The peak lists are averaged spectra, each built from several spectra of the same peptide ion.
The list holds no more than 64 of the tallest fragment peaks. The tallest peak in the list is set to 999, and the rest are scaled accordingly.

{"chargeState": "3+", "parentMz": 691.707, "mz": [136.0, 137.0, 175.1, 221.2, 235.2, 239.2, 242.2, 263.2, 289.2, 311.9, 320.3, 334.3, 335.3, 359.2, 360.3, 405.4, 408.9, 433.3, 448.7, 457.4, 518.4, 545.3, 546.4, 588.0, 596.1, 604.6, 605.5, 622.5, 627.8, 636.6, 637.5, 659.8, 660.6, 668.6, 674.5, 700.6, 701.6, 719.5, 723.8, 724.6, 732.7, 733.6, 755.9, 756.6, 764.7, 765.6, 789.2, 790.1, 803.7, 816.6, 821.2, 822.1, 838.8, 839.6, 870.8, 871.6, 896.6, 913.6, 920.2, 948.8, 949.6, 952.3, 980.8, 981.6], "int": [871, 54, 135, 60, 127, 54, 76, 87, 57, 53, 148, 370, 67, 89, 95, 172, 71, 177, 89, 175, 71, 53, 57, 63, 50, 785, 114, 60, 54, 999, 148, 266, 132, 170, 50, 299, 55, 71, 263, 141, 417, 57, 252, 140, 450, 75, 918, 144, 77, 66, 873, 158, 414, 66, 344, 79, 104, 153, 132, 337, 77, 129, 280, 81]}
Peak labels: immonium Y at 136.0, y1 at 175.1, y4^2+ at 263.2, y5^2+ at 311.9, b3 at 334.3, y6^2+ at 360.3, a4 at 405.4, y7^2+ at 408.9, b4 at 433.3, y8^2+ at 457.4, a5 at 518.4, b5 at 546.4, y11^2+ at 588.0, y5 at 622.5, y12^2+ at 636.6, b6 at 674.5, y13^2+ at 700.6, y6 at 719.5, y14^2+ at 764.7, y7 at 816.6, y15^2+ at 821.2, y16^2+ at 870.8, y8-NH3 at 896.6, y8 at 913.6, y17^2+ at 952.3, y18^2+ at 980.8
Putative peptide: LGYVLQQPGGM[Oxidation]PPPPPPRR
How sure: 99%
PTMs: oxidation on M11
Elemental formula: C94H149N27O24S
Calculated mass: 2072.0990 Da
Share of listed intensity explained: 49%

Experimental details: The sample comes from Zea mays. The method of fragmentation was HCD. Fragment masses are of low resolution, good to about 0.5 m/z.